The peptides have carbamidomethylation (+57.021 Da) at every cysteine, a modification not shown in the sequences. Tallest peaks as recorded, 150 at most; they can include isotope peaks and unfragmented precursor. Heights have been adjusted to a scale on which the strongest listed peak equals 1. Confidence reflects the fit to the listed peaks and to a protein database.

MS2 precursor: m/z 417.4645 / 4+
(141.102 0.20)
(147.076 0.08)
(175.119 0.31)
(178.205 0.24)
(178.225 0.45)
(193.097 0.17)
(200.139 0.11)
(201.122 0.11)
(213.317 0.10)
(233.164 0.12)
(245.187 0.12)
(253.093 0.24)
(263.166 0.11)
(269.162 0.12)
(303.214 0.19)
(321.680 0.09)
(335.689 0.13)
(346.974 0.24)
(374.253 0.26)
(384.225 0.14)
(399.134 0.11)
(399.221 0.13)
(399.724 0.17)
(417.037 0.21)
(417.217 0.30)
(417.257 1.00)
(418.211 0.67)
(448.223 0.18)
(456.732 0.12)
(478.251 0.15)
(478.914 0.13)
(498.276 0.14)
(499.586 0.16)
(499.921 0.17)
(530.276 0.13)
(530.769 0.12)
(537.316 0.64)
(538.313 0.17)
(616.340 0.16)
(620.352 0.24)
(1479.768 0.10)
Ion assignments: y1 +R = 175.119, y2 +K = 303.214, y3 +A = 374.253, y4 +Y = 537.316, y4^2 = 269.162, y6^2 +LM(ox) = 399.221, y7^2 +D = 456.732, y8^2 +F = 530.276, y5-CH4SO = 620.352, y7-NH3^2 = 448.223, a2 = 201.122
Proposed sequence: LDHK(gg)FDLM(ox)YAKR
Estimated confidence: firm
Modifications: a diglycine remnant of ubiquitin on K4 and oxidation on M8
Calculated mass: 1665.8297 Da
Precursor mass error: -0.5 ppm
Explained intensity: 28%
Cleavages seen: 7 of 11
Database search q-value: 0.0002
Neutral mass: 1665.829 Da
Residues the ladder does not order: L1-K4, L7-M8

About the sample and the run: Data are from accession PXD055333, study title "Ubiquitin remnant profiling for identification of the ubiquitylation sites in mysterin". The biological material was derived from Homo sapiens. Experimental condition: strain: HEK293T; material: cells; genotype: mysterin RING finger mutant (H4014N) overexpression; extract: K-ε-GG ubiquitin remnant peptide enrichment. The protease used was trypsin. Spectra were acquired by HCD fragmentation; the instrument was Orbitrap Fusion Lumos.